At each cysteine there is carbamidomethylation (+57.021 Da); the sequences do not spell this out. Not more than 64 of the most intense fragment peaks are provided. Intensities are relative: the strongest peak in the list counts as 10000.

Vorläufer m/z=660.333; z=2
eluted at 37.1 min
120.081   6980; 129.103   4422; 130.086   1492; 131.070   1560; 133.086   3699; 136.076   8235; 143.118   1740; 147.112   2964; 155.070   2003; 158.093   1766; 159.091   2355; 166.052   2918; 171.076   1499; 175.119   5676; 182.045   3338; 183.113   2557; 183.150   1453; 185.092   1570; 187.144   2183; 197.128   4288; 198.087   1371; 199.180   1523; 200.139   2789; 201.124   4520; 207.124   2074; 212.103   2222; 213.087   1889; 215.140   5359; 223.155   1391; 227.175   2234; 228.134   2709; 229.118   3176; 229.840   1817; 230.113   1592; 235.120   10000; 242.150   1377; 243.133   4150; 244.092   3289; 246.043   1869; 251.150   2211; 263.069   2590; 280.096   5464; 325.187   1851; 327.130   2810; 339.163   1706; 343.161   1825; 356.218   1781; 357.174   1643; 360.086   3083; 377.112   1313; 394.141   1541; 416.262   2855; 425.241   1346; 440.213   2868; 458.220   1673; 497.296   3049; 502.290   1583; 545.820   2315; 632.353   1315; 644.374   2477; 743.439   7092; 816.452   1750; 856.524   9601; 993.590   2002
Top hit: LDQTLLELNNM[+15.9949] (prob. 99%)
Calculated mass: 1318.6439 Da | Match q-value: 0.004 | Precursor neutral mass: 1318.651 Da | Cleavage: one end was not made by the enzyme | Residues whose order the peaks leave open: L1-D2, L5-L8
Annotated peaks:
y1 166.052
y2 280.096
y3 394.141
b2 229.118
b3 357.174
b4 458.220
y2-NH3 263.069
y3-NH3 377.112
b3-H2O 339.163
b4-H2O 440.213
a2 201.124

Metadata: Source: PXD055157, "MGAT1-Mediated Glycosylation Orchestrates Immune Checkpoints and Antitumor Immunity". The sample was prepared from Homo sapiens. The proteins had been digested by trypsin. Spectra were recorded on Q Exactive Plus using HCD fragmentation.